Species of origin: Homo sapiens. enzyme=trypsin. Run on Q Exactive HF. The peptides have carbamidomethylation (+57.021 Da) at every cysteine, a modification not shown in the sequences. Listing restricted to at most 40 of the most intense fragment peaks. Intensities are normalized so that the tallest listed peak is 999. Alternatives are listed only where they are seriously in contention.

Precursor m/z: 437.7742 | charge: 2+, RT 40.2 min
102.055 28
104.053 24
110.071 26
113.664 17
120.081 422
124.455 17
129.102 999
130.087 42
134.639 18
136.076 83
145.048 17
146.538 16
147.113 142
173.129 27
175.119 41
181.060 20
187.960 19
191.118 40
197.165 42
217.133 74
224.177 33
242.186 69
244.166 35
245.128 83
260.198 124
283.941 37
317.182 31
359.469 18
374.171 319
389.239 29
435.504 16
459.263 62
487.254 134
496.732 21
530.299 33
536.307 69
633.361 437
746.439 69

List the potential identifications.
KLPFEIK, almost certain

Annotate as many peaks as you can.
[(147.11, "y1+"), (260.20, "y2+"), (389.24, "y3+"), (536.31, "y4+"), (633.36, "y5+"), (317.18, "y5++"), (746.44, "y6+"), (242.19, "b2+"), (129.10, "y1-H2O+"), (130.09, "y1-NH3+"), (224.18, "b2-H2O+"), (374.17, "int(PFE)"), (487.25, "int(LPFE)"), (102.06, "Imm-E"), (120.08, "Imm-F")]

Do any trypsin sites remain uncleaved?
It contains 1, located after K1.